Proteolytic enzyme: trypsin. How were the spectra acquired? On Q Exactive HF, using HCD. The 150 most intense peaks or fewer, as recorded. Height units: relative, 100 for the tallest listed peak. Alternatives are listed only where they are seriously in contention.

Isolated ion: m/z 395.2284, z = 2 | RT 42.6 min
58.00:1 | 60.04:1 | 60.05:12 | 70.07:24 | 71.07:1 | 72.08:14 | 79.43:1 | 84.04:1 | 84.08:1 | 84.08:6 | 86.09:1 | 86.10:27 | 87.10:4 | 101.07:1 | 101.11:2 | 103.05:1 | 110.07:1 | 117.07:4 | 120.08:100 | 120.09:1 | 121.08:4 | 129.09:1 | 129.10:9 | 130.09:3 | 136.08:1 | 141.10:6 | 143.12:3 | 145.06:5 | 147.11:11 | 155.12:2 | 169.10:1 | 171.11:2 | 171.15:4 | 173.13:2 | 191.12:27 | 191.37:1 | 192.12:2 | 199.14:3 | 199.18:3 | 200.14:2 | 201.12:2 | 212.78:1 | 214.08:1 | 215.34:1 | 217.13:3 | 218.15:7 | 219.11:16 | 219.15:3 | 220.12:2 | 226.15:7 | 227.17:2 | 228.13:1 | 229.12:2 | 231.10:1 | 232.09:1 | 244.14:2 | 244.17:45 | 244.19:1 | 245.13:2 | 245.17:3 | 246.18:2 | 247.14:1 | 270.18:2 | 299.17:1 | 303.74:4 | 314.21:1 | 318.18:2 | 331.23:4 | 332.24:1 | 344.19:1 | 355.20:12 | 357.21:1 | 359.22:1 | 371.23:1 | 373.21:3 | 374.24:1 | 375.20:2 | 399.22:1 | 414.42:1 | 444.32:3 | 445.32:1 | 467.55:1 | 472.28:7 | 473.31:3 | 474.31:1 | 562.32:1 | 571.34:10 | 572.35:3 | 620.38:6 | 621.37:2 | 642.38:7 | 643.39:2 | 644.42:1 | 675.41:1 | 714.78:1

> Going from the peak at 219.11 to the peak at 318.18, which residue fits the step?
Between the peaks lies a gap of 99.07, matching valine (V), for which the residue mass is 99.07.

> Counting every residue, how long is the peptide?
7 amino acid residues.

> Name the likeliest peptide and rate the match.
1. FAVVEPK | 99%

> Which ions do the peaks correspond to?
120.08 imm(F) | 244.17 y2 | 191.12 a2 | 70.07 imm(P) | 219.11 b2 | 72.08 imm(V) | 355.20 y3-H2O | 147.11 y1 | 571.34 y5 | 129.10 y1-H2O | 472.28 y4 | 226.15 y2-H2O | 642.38 y6 | 84.08 imm(K-NH3) | 121.08 imm(F) isotope | 171.15 internal-VV-CO | 130.09 y1-NH3 | 245.17 y2 isotope | 373.21 y3 | 199.14 internal-VV | 143.12 internal-AV-CO | 572.35 y5 isotope | 270.18 internal-AVV | 192.12 a2 isotope | 201.12 internal-VE-CO | 101.11 imm(K) | 229.12 internal-VE | 318.18 b3 | 643.39 y6 isotope | 220.12 b2 isotope | 171.11 internal-AV | 71.07 imm(P) isotope | 399.22 internal-AVVE | 84.04 imm(E-H2O)